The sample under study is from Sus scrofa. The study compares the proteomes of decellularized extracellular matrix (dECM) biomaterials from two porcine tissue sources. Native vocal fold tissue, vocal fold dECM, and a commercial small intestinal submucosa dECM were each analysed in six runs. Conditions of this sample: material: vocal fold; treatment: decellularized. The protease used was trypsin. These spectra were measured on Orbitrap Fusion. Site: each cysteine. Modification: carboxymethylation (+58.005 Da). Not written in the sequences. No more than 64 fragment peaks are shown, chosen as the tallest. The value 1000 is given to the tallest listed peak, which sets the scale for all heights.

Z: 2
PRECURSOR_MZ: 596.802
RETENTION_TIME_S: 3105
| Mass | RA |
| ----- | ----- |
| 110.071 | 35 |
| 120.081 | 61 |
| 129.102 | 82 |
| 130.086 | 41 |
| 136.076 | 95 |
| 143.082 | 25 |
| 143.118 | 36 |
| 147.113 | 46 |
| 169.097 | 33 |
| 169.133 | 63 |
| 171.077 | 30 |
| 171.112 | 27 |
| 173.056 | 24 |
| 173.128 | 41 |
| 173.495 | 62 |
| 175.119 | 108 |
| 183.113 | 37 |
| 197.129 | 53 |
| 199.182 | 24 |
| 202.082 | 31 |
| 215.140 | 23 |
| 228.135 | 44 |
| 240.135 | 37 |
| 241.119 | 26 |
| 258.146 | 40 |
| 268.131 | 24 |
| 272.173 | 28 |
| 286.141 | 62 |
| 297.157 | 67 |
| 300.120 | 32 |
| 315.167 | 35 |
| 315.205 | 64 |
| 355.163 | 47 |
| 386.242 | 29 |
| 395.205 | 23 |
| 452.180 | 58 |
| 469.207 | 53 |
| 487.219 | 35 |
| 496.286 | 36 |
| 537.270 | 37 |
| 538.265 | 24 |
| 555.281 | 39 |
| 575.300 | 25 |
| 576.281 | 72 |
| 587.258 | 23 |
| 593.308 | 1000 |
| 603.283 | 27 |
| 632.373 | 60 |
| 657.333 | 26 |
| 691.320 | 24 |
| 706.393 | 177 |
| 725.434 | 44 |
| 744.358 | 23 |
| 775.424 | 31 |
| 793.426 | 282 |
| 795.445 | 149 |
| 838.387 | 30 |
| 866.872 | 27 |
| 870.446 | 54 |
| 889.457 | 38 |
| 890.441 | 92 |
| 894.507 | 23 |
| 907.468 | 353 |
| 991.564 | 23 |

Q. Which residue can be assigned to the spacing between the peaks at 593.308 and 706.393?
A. It works out to 113.085, which fits leucine or isoleucine (L/I) (residue mass 113.084).

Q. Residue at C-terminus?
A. Arginine (R)

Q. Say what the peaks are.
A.
* 175.119 = y1 +R
* 395.205 = y3 +GY
* 593.308 = y5 +PT
* 297.157 = y5^2
* 706.393 = y6 +L
* 793.426 = y7 +S
* 907.468 = y8 +N
* 173.056 = b2 +DG
* 286.141 = b3 +L
* 487.219 = b5 +NS
* 575.300 = y5-H2O
* 576.281 = y5-NH3
* 889.457 = y8-H2O
* 890.441 = y8-NH3
* 268.131 = b3-H2O
* 469.207 = b5-H2O
* 258.146 = a3
* 143.118 = int. GL-CO
* 171.112 = int. GL
* 202.082 = int. NS
* 228.135 = int. LN
* 315.167 = int. LNS
* 136.076 = imm(Y)

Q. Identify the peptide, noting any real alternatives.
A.
#1 DGLNSLPTGYR: 99%

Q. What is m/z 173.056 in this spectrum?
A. m/z: 173.056 | Ion: b2 | Description: the first 2 residues (DG), charge 1+

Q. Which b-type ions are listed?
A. b2, b3 and b5.

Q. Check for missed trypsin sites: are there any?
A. No missed sites.

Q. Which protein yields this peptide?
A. Nebulin isoform 3 (A0A481BBQ7), residues 4925 to 4935 (not unique: other genes encoding it, 83).